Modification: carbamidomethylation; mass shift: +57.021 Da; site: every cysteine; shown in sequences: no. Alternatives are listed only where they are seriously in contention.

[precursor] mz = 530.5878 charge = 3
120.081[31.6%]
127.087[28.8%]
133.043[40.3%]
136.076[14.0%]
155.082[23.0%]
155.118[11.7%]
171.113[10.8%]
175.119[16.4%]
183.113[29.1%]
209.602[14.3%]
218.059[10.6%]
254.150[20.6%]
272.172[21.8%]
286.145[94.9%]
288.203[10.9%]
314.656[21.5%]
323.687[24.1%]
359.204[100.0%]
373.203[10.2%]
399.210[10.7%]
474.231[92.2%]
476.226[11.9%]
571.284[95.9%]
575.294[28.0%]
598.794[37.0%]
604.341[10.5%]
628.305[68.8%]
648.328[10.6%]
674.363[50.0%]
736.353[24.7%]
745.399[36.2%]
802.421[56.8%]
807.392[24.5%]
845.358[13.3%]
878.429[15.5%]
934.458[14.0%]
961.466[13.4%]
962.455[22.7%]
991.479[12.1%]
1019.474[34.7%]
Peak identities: 175.12 -> y1 | 272.17 -> y2 | 359.20 -> y3 | 474.23 -> y4 | 571.28 -> y5 | 286.15 -> y5^2 | 628.31 -> y6 | 314.66 -> y6^2 | 845.36 -> y8 | 476.23 -> b4 | 575.29 -> b5 | 674.36 -> b6 | 745.40 -> b7 | 373.20 -> b7^2 | 802.42 -> b8 | 962.46 -> b9 | 1019.47 -> b10 | 934.46 -> a9 | 991.48 -> a10 | 127.09 -> internal GP-CO | 155.08 -> internal GP | 171.11 -> internal VA | 218.06 -> internal GC | 120.08 -> immonium F | 133.04 -> immonium C(cam)
Proposed peptide: DGFRVVAGCGPN(+0.98)SPR
Certainty: near certain
Lower-ranked matches: none close
Error: -0.0 ppm
Bond coverage: 11 of 14
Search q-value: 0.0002
Protein match: Acetoacetyl-CoA reductase (phaB, P14697)
Location: 26-40
Observed mass: 1588.742 Da

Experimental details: Organism of origin: Cupriavidus necator H16. The protein sample was treated with trypsin for digestion. Acquisition details: instrument Q Exactive HF, fragmentation HCD.